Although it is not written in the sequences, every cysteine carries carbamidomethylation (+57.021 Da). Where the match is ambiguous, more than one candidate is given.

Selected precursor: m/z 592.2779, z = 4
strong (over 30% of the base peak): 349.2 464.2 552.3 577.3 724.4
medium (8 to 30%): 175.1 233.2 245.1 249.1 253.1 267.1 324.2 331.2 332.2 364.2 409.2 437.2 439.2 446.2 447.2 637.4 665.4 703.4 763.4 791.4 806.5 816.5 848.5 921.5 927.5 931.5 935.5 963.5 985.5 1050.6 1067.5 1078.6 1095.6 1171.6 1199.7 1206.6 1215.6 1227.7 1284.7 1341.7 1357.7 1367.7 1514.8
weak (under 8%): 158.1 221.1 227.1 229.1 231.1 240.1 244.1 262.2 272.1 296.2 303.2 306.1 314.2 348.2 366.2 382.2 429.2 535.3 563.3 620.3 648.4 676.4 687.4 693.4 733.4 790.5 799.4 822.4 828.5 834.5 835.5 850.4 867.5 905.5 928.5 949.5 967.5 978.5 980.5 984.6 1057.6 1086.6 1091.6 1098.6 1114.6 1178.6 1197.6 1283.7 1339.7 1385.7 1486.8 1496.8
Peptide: LGEHDIYRNEGTEQFIDSSR
P(correct): 0.99
Could also be: none found
Mods: none; Calculated mass: 2365.0935 Da; Mass error: -4.6 ppm; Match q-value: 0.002
Fragment matches: 464.2 is y4 | 349.2 is y3 | 577.3 is y5 | 552.3 is b5 | 724.4 is y6 | 1367.7 is b12-H2O | 1284.7 is b11 | 245.1 is y2-NH3 | 175.1 is y1 | 409.2 is a4 | 665.4 is b6 | 447.2 is y4-NH3 | 437.2 is b4 | 1227.7 is b10 | 446.2 is y4-H2O | 331.2 is y3-H2O | 963.5 is y8-H2O | 1514.8 is b13 | 637.4 is a6 | 1385.7 is b12 | 262.2 is y2 | 834.5 is y7-H2O | 984.6 is b8 | 272.1 is a3 | 828.5 is b7 | 244.1 is y2-H2O | 1496.8 is b13-H2O | 693.4 is b12^2+ | 967.5 is b8-NH3 | 158.1 is y1-NH3

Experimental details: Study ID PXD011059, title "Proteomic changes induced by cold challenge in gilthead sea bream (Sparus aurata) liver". Taxonomy: Sparus aurata. Liver lysed in urea/thiourea/CHAPS buffer with TissueLyser; filter-aided sample preparation (reduction, alkylation, trypsin); nanoLC (NanoAcquity) coupled to Q-TOF Ultima MS/MS; Sequest-HT in Proteome Discoverer; label-free quantification. Experimental condition: material: liver (pool of three fish); time: t2 (end of 4-week cold maintenance at 11 °C); medium: experimental feed formulation; setting: recirculating aquaculture system tanks; extract: urea/thiourea/CHAPS protein extract, filter-aided tryptic digest. enzyme=trypsin. Instrument | Q-Tof Ultima. The fragment scans are low resolution (about ±0.5 m/z).